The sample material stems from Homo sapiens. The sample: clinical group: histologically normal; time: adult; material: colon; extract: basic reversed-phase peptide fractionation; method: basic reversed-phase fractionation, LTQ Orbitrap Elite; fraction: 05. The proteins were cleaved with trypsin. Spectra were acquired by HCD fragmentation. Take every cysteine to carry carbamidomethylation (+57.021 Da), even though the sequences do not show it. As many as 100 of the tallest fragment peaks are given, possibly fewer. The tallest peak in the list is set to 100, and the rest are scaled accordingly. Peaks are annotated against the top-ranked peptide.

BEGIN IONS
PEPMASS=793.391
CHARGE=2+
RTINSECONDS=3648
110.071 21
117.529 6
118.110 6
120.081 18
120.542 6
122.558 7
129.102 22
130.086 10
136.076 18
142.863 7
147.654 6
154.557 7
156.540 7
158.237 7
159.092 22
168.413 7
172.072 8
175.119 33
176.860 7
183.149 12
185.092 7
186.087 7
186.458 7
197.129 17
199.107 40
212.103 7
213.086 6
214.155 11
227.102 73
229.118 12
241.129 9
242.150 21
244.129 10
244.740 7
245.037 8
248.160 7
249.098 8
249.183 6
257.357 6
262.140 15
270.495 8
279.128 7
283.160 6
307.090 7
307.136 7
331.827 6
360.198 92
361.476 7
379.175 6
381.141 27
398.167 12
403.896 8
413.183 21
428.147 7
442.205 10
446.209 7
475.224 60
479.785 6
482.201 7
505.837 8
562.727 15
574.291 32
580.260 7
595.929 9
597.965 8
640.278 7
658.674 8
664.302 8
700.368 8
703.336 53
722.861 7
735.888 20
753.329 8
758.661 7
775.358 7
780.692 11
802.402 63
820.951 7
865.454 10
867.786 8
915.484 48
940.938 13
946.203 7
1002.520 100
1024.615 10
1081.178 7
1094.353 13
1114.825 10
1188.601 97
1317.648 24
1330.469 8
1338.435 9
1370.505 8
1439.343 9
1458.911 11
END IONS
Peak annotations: 1002.520 -> y9 | 1188.601 -> y10 | 360.198 -> y3 | 227.102 -> int. PE | 802.402 -> y7 | 475.224 -> y4 | 703.336 -> y6 | 915.484 -> y8 | 199.107 -> int. PE-28 | 175.119 -> y1 | 574.291 -> y5 | 381.141 -> b4-17 | 1317.648 -> y11 | 159.092 -> W immonium | 413.183 -> int. PEW | 229.118 -> int. VE | 398.167 -> b4 | 241.129 -> a3 | 172.072 -> b2 | 212.103 -> int. NP | 186.087 -> int. GQ
Top candidate: GNPEWSLVEVN(deam)GQR, probable
Source protein: Rho guanine nucleotide exchange factor 37 (ARHGEF37, A1IGU5)
Location: 639-652
Species: Homo sapiens
Measured neutral mass: 1584.767 Da